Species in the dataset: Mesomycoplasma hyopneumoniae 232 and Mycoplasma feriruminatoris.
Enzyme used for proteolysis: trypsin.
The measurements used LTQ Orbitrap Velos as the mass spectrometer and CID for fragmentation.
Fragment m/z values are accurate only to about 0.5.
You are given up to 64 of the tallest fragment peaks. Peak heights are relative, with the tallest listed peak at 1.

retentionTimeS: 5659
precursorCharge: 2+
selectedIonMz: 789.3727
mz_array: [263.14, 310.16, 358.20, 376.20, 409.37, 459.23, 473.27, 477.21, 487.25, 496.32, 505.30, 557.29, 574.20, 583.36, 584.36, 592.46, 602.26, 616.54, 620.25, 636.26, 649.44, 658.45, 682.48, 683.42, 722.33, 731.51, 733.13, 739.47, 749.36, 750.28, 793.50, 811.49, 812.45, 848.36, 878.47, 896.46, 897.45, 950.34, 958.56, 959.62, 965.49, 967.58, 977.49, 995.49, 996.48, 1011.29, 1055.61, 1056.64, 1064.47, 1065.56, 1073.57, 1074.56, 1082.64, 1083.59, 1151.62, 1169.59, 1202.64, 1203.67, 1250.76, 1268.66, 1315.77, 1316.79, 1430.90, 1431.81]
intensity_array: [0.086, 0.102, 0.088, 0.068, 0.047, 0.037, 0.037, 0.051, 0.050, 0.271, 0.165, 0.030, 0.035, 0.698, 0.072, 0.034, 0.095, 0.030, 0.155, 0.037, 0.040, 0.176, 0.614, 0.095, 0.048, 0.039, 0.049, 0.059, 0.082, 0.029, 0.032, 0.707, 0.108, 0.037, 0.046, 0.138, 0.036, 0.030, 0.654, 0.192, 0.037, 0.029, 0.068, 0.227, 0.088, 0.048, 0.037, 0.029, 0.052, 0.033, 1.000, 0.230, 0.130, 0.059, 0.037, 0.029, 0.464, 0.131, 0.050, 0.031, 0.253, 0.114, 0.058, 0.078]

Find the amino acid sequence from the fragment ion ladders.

The precursor m/z of 789.3727 at charge 2+ translates to a neutral mass of 1576.731 Da.

y ions: C-terminus first, starting mass water plus a proton (19.018):
y2 310.16: +291.14 = a gap (could be C(+57.02) + M, or K/Q + Y, in either order)
y3 409.37: +99.21 = V
y4 496.32: +86.95 = S
y5 583.36: +87.04 = S
y6 682.48: +99.12 = V
y7 811.49: +129.01 = E
y8 958.56: +147.07 = F
y9 1073.57: +115.01 = D
y10 1202.64: +129.07 = E
y11 1315.77: +113.13 = L/I
From the last y ion to the intact peptide (MH+): 261.97 = a gap (could be D + F, or D + M(+15.99), or M + M, or V + Y, in either order)

Beginning at a proton (1.007), read the b ions from the N-terminus:
b2 263.14: +262.13 = a gap (could be D + F, or D + M(+15.99), or M + M, or V + Y, in either order)
b3 376.20: +113.06 = L/I
b4 505.30: +129.10 = E
b5 620.25: +114.95 = D
b7 896.46: +276.21 = a gap (could be E + F, or E + M(+15.99), or L/I + Y, in either order)
b8 995.49: +99.03 = V
b9 1082.64: +87.15 = S
b10 1169.59: +86.95 = S
b11 1268.66: +99.07 = V
b12 1431.81: +163.15 = Y
Last b ion to MH+ minus water: 127.92 = K/Q

The steps fix <262.13>LEDFEVSSVY(K/Q), where a mass stands for residues that they leave open. Leu and Ile weigh the same, so both are written L.

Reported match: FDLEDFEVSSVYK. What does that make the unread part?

262.13 = FD (calculated 262.095)
Total: 1576.730 Da calculated, 1576.731 Da from the precursor.

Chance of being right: 99%
Peak annotations:
b2 263.14
y2 310.16
b3-H2O 358.20
b3 376.20
y3 409.37
a4 477.21
b4-H2O 487.25
y4 496.32
b4 505.30
y5 583.36
y5 M+1 584.36
a5 592.46
b5-H2O 602.26
b5 620.25
y11^2 658.45
y6 682.48
y6 M+1 683.42
a6 739.47
b6-H2O 749.36
b6-H2O M+1 750.28
y7-H2O 793.50
y7 811.49
y7 M+1 812.45
b7-H2O 878.47
b7 896.46
b7 M+1 897.45
y8 958.56
y8 M+1 959.62
a8 967.58
b8-H2O 977.49
b8 995.49
b8 M+1 996.48
y9-H2O 1055.61
b9-H2O 1064.47
b9-H2O M+1 1065.56
y9 1073.57
y9 M+1 1074.56
b9 1082.64
b9 M+1 1083.59
b10-H2O 1151.62
b10 1169.59
y10 1202.64
y10 M+1 1203.67
b11-H2O 1250.76
b11 1268.66
y11 1315.77
y11 M+1 1316.79
b12 1431.81